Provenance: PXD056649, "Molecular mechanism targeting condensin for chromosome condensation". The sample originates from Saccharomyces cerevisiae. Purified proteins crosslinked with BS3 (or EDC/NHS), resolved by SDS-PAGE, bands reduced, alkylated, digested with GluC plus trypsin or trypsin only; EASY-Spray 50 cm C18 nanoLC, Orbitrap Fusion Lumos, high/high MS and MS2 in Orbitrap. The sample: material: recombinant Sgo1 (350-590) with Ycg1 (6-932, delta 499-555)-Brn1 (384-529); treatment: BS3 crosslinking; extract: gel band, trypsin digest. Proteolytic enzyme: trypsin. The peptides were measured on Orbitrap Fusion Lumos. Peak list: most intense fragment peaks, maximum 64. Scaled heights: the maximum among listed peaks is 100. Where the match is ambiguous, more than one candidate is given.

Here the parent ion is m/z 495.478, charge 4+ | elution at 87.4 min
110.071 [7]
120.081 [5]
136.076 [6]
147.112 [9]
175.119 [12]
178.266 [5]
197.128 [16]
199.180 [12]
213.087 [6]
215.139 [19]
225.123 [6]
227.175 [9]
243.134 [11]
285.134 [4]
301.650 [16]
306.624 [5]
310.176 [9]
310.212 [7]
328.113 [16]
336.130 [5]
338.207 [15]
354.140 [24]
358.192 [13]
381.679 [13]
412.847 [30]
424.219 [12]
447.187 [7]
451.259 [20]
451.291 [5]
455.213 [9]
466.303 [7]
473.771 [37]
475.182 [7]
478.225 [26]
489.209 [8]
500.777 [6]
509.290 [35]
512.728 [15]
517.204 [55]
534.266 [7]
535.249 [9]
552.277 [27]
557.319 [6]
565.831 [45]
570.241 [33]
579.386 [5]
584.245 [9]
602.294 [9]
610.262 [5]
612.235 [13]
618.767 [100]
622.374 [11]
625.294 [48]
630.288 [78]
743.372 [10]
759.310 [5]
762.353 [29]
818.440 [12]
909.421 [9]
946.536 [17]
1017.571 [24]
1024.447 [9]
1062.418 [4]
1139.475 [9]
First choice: DTHYLLPDDFHFSTDR
Confidence in the match: almost certain
Calculated monoisotopic mass: 1977.8857 Da | Intensity explained: 57% | Source protein: Condensin complex subunit 2 (BRN1, P38170) | Precursor neutral mass: 1977.883 Da | Cleavage: one end was not made by the enzyme | Stretches of unproven order: D1-H3, S13-D15
Peak labels: imm(H) = 110.071, imm(F) = 120.081, imm(Y) = 136.076, y1 = 175.119, int LL-CO = 199.180, int PD = 213.087, int LL = 227.175, int FH = 285.134, int PDD = 328.113, b3-H2O = 336.130, b3 = 354.140, y6 2+ = 381.679, y10 3+ = 412.847, y7 2+ = 455.213, int PDDF = 475.182, y4 = 478.225, a4 = 489.209, y8 2+ = 512.728, b4 = 517.204, y9 2+ = 570.241, a5 = 602.294, y10 2+ = 618.767, y5 = 625.294, b5 = 630.288, b6 = 743.372, int PDDFHF = 759.310, y6 = 762.353, y7 = 909.421, y8 = 1024.447, y9 = 1139.475